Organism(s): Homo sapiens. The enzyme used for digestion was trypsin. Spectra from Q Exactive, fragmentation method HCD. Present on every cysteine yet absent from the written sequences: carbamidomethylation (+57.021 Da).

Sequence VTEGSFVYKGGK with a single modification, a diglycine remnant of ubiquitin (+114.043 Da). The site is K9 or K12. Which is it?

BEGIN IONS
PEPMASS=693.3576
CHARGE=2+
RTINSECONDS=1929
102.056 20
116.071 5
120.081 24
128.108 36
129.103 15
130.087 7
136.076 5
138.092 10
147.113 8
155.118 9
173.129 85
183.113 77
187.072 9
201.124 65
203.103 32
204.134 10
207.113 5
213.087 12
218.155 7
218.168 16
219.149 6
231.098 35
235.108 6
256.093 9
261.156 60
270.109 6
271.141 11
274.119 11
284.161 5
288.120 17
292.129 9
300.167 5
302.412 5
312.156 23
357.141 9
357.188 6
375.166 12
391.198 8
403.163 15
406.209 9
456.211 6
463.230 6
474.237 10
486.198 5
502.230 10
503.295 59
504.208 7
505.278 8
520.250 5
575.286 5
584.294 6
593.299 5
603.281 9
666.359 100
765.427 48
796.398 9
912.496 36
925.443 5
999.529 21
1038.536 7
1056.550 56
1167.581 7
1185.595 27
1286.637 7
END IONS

Site: K9. Peptide: VTEGSFVYK(+114.04)GGK. Ion(s) y1 at 147.113 and y2 at 204.134: match for K9, no match for K12.

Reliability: near certain
Assigned peaks:
Imm-E: 102.056
Imm-F: 120.081
y1-18: 129.103
y1-17: 130.087
Imm-Y: 136.076
y1: 147.113
a2: 173.129
b2-18: 183.113
internal-EG: 187.072
b2: 201.124
internal-TE-28: 203.103
y2: 204.134
internal-SF-28: 207.113
internal-TE-18: 213.087
internal-TE: 231.098
internal-SF: 235.108
y3: 261.156
internal-TEG-18: 270.109
internal-GSF-18: 274.119
internal-TEG: 288.120
internal-GSF: 292.129
internal-K(+114.04)G: 300.167
b3-18: 312.156
internal-K(+114.04)GG: 357.188
internal-GSFV: 391.198
internal-YK(+114.04): 406.209
b5-18: 456.211
internal-YK(+114.04)G: 463.230
y4: 503.295
internal-VYK(+114.04): 505.278
internal-YK(+114.04)GG: 520.250
y10-18^2: 584.294
y10^2: 593.299
b6-18: 603.281
y5: 666.359
y6: 765.427
y7: 912.496
y8: 999.529
y9-18: 1038.536
y9: 1056.550
y10-18: 1167.581
y10: 1185.595
y11: 1286.637